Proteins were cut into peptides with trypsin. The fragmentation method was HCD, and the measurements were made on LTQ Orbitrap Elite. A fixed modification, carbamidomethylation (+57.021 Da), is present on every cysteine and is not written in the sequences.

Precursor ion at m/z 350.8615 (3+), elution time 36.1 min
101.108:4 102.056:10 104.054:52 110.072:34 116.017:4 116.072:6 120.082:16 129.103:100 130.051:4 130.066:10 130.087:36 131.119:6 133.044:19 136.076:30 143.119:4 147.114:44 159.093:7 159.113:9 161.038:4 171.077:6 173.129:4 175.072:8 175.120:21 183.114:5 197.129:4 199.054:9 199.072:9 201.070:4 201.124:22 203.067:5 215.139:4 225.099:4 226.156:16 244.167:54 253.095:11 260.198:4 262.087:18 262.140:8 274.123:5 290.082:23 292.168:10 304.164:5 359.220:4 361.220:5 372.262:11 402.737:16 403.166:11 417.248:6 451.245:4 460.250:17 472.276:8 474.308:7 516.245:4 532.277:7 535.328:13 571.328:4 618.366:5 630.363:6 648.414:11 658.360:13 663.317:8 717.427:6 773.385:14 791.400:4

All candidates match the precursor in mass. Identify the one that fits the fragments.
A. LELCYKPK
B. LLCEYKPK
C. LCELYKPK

Candidate C, LCELYKPK. Per candidate, the matched b and y ions number 5 for A, 5 for B and 8 for C.

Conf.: 99%
Assignments: y1+ (147.114); y2+ (244.167); y3+ (372.262); y4+ (535.328); y5+ (648.414); b2+ (274.123); b3+ (403.166); b4+ (516.245); y1-H2O+ (129.103); y1-NH3+ (130.087); y2-H2O+ (226.156); imm K (101.108); imm E (102.056); imm C(cam) (133.044); imm Y (136.076)